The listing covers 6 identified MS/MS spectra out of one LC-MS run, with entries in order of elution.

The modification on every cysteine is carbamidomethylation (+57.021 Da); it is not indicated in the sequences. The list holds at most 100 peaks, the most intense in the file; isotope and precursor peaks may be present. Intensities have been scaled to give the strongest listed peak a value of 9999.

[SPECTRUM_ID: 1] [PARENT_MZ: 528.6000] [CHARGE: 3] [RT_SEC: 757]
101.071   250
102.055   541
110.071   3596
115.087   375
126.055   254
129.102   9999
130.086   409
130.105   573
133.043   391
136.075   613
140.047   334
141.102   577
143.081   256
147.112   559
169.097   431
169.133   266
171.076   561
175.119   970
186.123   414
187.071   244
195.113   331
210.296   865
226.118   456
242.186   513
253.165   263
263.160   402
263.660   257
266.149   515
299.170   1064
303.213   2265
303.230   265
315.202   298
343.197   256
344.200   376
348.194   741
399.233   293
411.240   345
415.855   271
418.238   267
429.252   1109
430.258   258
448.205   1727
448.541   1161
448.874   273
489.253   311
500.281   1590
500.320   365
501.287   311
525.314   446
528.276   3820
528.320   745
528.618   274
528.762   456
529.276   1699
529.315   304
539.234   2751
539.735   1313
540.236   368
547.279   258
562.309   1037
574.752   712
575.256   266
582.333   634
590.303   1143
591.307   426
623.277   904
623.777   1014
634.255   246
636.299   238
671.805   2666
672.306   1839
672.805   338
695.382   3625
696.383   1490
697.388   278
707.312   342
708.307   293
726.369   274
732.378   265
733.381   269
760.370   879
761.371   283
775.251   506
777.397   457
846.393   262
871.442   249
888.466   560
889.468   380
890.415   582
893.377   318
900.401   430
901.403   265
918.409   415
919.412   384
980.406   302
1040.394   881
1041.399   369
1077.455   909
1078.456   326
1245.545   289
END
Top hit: LKPPAPSGECEDKR
Estimated confidence: 0.99
Peaks accounted for: 175.119 y1 | 303.213 y2 | 418.238 y3 | 547.279 y4 | 707.312 y5 | 893.377 y7 | 980.406 y8 | 1077.455 y9 | 539.234 y9^2+ | 574.752 y10^2+ | 1245.545 y11 | 623.277 y11^2+ | 415.855 y11^3+ | 671.805 y12^2+ | 448.205 y12^3+ | 242.186 b2 | 266.149 internal PPA | 102.055 imm. E | 133.043 imm. C(cam) | 448.541 y12^3+ 13C | 448.874 y12^3+ 13C2 | 539.735 y9^2+ 13C | 540.236 y9^2+ 13C2 | 575.256 y10^2+ 13C | 623.777 y11^2+ 13C | 672.306 y12^2+ 13C | 672.805 y12^2+ 13C2 | 1078.456 y9 13C

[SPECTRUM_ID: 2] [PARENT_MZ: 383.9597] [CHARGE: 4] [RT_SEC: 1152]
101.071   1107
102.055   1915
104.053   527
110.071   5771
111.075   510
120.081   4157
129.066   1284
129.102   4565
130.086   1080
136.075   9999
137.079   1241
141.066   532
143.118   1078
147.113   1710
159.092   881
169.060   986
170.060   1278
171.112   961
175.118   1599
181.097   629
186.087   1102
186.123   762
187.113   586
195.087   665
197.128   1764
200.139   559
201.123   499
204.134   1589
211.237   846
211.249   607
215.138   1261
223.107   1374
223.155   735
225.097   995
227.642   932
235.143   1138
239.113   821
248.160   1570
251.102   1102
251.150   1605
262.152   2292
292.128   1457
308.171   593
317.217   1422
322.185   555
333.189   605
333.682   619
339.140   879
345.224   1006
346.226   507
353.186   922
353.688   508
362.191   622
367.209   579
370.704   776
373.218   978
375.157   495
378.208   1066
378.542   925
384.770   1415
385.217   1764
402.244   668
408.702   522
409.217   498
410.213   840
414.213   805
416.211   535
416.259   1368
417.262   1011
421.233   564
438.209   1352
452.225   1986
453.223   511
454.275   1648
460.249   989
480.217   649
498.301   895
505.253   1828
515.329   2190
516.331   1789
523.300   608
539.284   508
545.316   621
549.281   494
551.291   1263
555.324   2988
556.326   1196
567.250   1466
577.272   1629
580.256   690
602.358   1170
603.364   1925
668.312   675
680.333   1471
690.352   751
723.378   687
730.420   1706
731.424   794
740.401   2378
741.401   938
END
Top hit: ISHGGVEIGQGLHTK
Estimated confidence: 0.99
Peaks accounted for: 147.113 y1 | 248.160 y2 | 498.301 y4 | 555.324 y5 | 740.401 y7 | 370.704 y7^2+ | 201.123 b2 | 452.225 b5 | 551.291 b6 | 680.333 b7 | 129.102 y1-18 | 130.086 y1-17 | 367.209 y3-18 | 333.189 y6-18^2+ | 333.682 y6-17^2+ | 723.378 y7-17 | 362.191 y7-17^2+ | 523.300 a6 | 308.171 internal GLH | 339.140 internal SHGG | 409.217 internal GLHT | 101.071 imm. Q | 102.055 imm. E | 110.071 imm. H | 111.075 imm. H 13C | 556.326 y5 13C | 741.401 y7 13C

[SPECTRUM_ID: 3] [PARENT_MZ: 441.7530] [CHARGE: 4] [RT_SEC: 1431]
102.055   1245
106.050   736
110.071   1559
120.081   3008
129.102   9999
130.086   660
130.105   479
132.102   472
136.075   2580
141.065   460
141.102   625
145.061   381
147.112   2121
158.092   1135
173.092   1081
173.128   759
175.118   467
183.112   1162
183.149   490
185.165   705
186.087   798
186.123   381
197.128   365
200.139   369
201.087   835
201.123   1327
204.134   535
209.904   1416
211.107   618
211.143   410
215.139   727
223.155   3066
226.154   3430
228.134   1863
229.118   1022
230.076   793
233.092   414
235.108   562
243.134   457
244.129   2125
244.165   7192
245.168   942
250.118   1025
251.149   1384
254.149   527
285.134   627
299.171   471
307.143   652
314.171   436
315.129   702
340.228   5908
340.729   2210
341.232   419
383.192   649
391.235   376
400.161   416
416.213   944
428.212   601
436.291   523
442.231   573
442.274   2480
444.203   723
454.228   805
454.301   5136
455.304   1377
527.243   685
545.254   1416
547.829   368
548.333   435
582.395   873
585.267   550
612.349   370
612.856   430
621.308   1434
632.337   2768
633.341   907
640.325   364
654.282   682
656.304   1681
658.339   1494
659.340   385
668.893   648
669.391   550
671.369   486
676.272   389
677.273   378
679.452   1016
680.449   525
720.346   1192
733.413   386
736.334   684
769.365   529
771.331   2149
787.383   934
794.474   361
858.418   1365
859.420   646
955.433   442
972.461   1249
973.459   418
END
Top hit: INAEIEATKDPKPLPK
Estimated confidence: 0.99
Peaks accounted for: 147.112 y1 | 244.165 y2 | 454.301 y4 | 582.395 y5 | 679.452 y6 | 340.228 y6^2+ | 794.474 y7 | 547.829 y10^2+ | 612.349 y11^2+ | 668.893 y12^2+ | 733.413 y13^2+ | 228.134 b2 | 299.171 b3 | 428.212 b4 | 129.102 y1-18 | 130.086 y1-17 | 226.154 y2-18 | 436.291 y4-18 | 211.107 b2-17 | 200.139 a2 | 314.171 internal AEI | 315.129 internal NAE | 416.213 internal ATKD | 442.231 internal TKDP | 102.055 imm. E | 130.105 y1-18 13C | 245.168 y2 13C | 340.729 y6^2+ 13C | 341.232 y6^2+ 13C2 | 455.304 y4 13C | 548.333 y10^2+ 13C | 612.856 y11^2+ 13C | 669.391 y12^2+ 13C

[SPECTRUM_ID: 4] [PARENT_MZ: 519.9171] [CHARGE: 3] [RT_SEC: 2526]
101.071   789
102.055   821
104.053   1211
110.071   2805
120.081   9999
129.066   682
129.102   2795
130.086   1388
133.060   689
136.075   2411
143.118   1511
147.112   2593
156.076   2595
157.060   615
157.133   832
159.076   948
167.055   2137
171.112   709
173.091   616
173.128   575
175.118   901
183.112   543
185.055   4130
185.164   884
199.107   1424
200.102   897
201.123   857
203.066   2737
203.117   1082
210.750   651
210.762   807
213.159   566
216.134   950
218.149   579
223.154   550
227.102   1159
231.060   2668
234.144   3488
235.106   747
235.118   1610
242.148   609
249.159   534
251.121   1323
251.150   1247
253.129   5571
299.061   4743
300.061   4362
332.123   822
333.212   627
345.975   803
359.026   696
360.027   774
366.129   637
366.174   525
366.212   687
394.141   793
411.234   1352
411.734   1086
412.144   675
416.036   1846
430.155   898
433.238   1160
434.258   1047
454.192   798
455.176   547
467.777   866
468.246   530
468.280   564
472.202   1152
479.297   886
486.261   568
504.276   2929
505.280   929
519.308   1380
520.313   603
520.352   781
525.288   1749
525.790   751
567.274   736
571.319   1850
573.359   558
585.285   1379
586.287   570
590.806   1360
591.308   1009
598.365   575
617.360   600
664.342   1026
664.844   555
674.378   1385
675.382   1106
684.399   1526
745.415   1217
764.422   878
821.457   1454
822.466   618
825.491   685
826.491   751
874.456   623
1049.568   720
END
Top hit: DDFMDIHIHTVSK
Estimated confidence: 0.99
Peaks accounted for: 147.112 y1 | 234.144 y2 | 333.212 y3 | 434.258 y4 | 571.319 y5 | 684.399 y6 | 821.457 y7 | 411.234 y7^2+ | 467.777 y8^2+ | 1049.568 y9 | 525.288 y9^2+ | 590.806 y10^2+ | 664.342 y11^2+ | 231.060 b2 | 129.102 y1-18 | 130.086 y1-17 | 216.134 y2-18 | 203.066 a2 | 366.174 internal DIH | 394.141 internal DFM | 104.053 imm. M | 110.071 imm. H | 120.081 imm. F | 411.734 y7^2+ 13C | 468.280 y8^2+ 13C | 525.790 y9^2+ 13C | 591.308 y10^2+ 13C | 664.844 y11^2+ 13C | 822.466 y7 13C
Further peaks fit a co-eluting peptide: QIDDLPEAGIASQAK [z=3] - 218.149 y2 | 242.148 b2 | 433.238 y4 | 472.202 b4 | 504.276 y5 | 585.285 b5 | 617.360 y6 | 674.378 y7 | 745.415 y8 | 874.456 y9

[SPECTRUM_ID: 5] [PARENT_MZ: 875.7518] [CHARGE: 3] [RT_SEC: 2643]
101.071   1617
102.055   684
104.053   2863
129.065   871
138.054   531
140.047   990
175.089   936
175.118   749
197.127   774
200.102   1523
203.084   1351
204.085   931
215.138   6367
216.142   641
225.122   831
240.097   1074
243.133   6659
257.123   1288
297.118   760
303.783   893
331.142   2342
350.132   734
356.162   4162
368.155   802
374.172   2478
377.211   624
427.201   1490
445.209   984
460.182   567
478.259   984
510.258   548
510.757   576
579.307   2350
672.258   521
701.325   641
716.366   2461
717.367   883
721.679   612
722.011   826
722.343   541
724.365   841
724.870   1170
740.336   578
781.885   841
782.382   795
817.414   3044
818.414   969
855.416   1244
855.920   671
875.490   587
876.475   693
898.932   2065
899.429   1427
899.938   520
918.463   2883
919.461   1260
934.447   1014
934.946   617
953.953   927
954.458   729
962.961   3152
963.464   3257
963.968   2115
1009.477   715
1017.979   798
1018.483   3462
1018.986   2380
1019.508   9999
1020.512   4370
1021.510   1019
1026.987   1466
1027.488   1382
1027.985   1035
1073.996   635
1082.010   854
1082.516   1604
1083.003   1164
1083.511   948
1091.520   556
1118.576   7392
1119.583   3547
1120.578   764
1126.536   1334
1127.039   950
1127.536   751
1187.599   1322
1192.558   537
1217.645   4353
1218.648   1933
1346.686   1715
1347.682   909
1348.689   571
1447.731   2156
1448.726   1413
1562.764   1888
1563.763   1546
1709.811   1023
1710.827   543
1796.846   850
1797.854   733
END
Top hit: EIMAQQGASFDTEVVTTTHTTTTR
Estimated confidence: 0.99
Peaks accounted for: 175.118 y1 | 377.211 y3 | 478.259 y4 | 579.307 y5 | 716.366 y6 | 817.414 y7 | 918.463 y8 | 1019.508 y9 | 510.258 y9^2+ | 1118.576 y10 | 1217.645 y11 | 1346.686 y12 | 1447.731 y13 | 724.365 y13^2+ | 1562.764 y14 | 781.885 y14^2+ | 1709.811 y15 | 855.416 y15^2+ | 1796.846 y16 | 898.932 y16^2+ | 934.447 y17^2+ | 962.961 y18^2+ | 1026.987 y19^2+ | 1126.536 y21^2+ | 243.133 b2 | 374.172 b3 | 445.209 b4 | 701.325 b6 | 953.953 y18-18^2+ | 1017.979 y19-18^2+ | 1018.483 y19-17^2+ | 1082.010 y20-18^2+ | 1082.516 y20-17^2+ | 225.122 b2-18 | 356.162 b3-18 | 427.201 b4-18 | 740.336 b7-18 | 102.055 a1 | 215.138 a2 | 129.065 internal GA | 175.089 internal MA-28 | 200.102 internal AQ | 203.084 internal MA | 257.123 internal QQ | 331.142 internal MAQ | 350.132 internal SFD | 101.071 imm. Q | 104.053 imm. M | 216.142 a2 13C | 510.757 y9^2+ 13C | 717.367 y6 13C | 724.870 y13^2+ 13C | 782.382 y14^2+ 13C | 818.414 y7 13C | 855.920 y15^2+ 13C | 899.429 y16^2+ 13C | 899.938 y16^2+ 13C2 | 919.461 y8 13C | 934.946 y17^2+ 13C | 954.458 y18-18^2+ 13C | 963.464 y18^2+ 13C | 963.968 y18^2+ 13C2 | 1018.986 y19-17^2+ 13C | 1020.512 y9 13C | 1021.510 y9 13C2 | 1027.488 y19^2+ 13C | 1027.985 y19^2+ 13C2 | 1119.583 y10 13C | 1120.578 y10 13C2 | 1127.039 y21^2+ 13C | 1127.536 y21^2+ 13C2 | 1218.648 y11 13C | 1347.682 y12 13C | 1348.689 y12 13C2 | 1448.726 y13 13C | 1563.763 y14 13C | 1710.827 y15 13C | 1797.854 y16 13C

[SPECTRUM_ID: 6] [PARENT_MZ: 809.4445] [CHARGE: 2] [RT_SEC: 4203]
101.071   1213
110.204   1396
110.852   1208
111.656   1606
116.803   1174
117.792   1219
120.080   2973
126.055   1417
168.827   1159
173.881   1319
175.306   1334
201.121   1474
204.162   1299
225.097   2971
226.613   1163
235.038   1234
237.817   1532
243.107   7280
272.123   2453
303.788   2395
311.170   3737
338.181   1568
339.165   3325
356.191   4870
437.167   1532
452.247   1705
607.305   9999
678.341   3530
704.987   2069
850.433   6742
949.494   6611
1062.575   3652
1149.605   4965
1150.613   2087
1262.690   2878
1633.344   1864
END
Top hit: QNILSIVTAAPESFK
Estimated confidence: 0.99
Peaks accounted for: 607.305 y5 | 678.341 y6 | 850.433 y8 | 949.494 y9 | 1062.575 y10 | 1149.605 y11 | 1262.690 y12 | 243.107 b2 | 356.191 b3 | 225.097 b2-18 | 338.181 b3-18 | 339.165 b3-17 | 452.247 b4-17 | 101.071 a1 | 201.121 internal LS | 120.080 imm. F | 1150.613 y11 13C

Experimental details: Source species: Actinia fragacea. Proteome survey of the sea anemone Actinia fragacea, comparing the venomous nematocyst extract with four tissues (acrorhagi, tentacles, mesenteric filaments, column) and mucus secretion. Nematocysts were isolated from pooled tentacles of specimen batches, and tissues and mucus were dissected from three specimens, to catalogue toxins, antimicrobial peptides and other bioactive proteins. The sample: extract: SDT buffer protein extract, trypsin digest. The protease used was trypsin. Peptides were fragmented with HCD and the spectra were recorded on Q Exactive HF.